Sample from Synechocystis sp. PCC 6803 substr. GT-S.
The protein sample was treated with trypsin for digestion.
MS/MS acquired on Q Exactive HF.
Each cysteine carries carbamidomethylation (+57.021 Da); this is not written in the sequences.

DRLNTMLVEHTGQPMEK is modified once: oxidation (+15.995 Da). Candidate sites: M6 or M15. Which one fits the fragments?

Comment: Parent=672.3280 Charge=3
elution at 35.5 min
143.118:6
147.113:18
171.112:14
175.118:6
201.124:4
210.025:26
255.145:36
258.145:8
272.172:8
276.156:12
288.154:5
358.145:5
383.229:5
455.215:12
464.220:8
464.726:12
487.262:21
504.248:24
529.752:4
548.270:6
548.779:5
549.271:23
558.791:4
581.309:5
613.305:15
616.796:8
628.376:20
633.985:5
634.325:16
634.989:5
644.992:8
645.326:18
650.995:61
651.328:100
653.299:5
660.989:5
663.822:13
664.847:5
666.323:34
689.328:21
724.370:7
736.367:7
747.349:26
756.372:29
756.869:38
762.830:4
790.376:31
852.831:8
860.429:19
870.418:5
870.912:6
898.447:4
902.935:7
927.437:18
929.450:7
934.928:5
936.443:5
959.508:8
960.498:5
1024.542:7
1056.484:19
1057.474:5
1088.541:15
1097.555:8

The modification is assigned to M6: DRLNTM[Oxidation]LVEHTGQPMEK. A fit to b6 at 747.349, b13^2 at 756.372 and y7 at 790.376 is obtained with M6 and not with M15.

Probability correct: 99%
Assigned peaks: y1 (147.113) | y2 (276.156) | y4 (504.248) | y6 (689.328) | y7 (790.376) | y8 (927.437) | y8^2 (464.220) | y9 (1056.484) | y16^3 (633.985) | b6 (747.349) | b7 (860.429) | b8 (959.508) | b9 (1088.541) | b10^2 (613.305) | b11^2 (663.822) | b13^2 (756.372) | b15^2 (870.418) | b16^2 (934.928) | y2-H2O (258.145) | y8-H2O^2 (455.215) | b9-CH4SO (1024.542) | prec-CH4SO^3 (650.995) | prec-H2O^3 (666.323) | int PME (358.145) | prec-CH4SO^3 isotope (651.328) | b13^2 isotope (756.869) | b15^2 isotope (870.912)